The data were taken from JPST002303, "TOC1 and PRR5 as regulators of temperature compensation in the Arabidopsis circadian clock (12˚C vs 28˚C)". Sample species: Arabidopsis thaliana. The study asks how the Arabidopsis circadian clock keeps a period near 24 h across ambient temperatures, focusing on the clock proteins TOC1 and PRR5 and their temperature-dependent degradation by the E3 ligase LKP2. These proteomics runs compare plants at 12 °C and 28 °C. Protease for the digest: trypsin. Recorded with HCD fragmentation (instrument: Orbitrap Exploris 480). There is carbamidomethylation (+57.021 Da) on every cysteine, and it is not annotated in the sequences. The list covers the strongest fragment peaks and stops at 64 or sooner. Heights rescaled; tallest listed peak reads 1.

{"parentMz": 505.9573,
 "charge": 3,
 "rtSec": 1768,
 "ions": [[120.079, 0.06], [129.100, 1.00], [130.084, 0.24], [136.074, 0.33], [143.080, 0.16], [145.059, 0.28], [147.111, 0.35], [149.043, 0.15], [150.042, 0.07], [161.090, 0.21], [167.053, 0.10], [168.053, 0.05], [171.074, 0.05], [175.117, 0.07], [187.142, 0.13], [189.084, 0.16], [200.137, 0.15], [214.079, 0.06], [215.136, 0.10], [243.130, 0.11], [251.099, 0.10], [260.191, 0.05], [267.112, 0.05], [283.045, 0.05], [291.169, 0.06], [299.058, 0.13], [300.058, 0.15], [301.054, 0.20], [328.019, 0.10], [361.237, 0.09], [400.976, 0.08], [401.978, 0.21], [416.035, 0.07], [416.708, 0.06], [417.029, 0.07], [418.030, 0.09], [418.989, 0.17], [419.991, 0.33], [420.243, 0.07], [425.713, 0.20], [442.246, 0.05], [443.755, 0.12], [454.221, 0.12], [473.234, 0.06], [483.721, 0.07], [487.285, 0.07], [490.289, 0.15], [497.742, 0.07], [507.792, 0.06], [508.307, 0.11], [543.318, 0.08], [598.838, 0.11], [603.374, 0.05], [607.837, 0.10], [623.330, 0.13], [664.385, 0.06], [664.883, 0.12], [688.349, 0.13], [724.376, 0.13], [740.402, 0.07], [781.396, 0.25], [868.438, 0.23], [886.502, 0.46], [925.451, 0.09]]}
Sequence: STLEAKPWISQKK
Assignment confidence: confident, 99%
Alternatives: n/a
Mods: none; Formula: C69H114N18O20; Monoisotopic mass: 1514.8457 Da; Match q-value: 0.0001; Observed mass: 1514.850 Da; Residues the ladder does not order: S1-T2, A5-K6, P7-W8, S10-K12
Fragment assignments:
m/z 129.100: y1-H2O
m/z 130.084: y1-NH3
m/z 147.111: y1
m/z 161.090: a2
m/z 171.074: b2-H2O
m/z 189.084: b2
m/z 443.755: y7 2+
m/z 490.289: y4
m/z 543.318: y9 2+
m/z 598.838: y10-H2O 2+
m/z 603.374: y5
m/z 607.837: y10 2+
m/z 664.385: y11 2+
m/z 740.402: int(PWISQK)
m/z 886.502: y7